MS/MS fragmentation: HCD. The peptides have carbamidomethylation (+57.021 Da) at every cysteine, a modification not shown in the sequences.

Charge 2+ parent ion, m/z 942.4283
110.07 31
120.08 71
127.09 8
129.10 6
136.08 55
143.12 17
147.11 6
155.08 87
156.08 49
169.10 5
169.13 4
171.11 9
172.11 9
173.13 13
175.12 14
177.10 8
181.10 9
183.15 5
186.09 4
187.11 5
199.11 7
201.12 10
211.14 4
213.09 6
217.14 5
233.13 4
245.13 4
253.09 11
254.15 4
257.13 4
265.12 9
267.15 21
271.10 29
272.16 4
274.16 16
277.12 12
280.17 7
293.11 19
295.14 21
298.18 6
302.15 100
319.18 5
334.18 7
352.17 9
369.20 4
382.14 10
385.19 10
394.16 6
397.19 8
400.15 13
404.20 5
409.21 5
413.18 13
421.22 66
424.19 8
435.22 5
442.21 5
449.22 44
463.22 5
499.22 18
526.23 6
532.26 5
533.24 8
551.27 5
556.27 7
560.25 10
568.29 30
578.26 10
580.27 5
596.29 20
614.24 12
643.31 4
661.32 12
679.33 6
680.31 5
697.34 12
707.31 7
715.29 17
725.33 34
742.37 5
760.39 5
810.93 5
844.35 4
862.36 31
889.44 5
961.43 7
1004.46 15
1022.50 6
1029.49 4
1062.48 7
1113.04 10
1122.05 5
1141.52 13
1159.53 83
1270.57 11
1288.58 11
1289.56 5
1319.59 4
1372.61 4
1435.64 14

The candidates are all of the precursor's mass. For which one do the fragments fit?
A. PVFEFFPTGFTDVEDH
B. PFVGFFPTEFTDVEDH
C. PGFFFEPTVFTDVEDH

C, that is, PGFFFEPTVFTDVEDH. Matched b and y ions: 8 for A, 9 for B and 19 for C.

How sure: firm
Explained peaks: 302.15 b3, 155.08 b2, 1159.53 y10, 120.08 immonium F, 421.22 a4, 156.08 y1, 449.22 b4, 725.33 b6, 110.07 immonium H, 862.36 y7, 568.29 a5, 271.10 y2, 267.15 internal FF-28, 295.14 internal FF, 596.29 b5, 499.22 y4, 715.29 y6, 274.16 a3, 1435.64 y12, 173.13 internal TV-28, 1141.52 y10-18, 400.15 y3, 277.12 internal FE, 614.24 y5, 661.32 internal PTVFTD, 1288.58 y11, 253.09 y2-18, 1270.57 y11-18, 201.12 internal TV, 382.14 y3-18, 171.11 internal PT-28, 352.17 internal GFF, 181.10 internal PT-18, 127.09 a2, 424.19 internal FFE, 280.17 internal PTV-18, 1062.48 y9, 961.43 y8, 199.11 internal PT, 298.18 internal PTV, 1022.50 b9, 442.21 internal FFF, 463.22 internal VFTD, 580.27 y10^2, 844.35 y7-18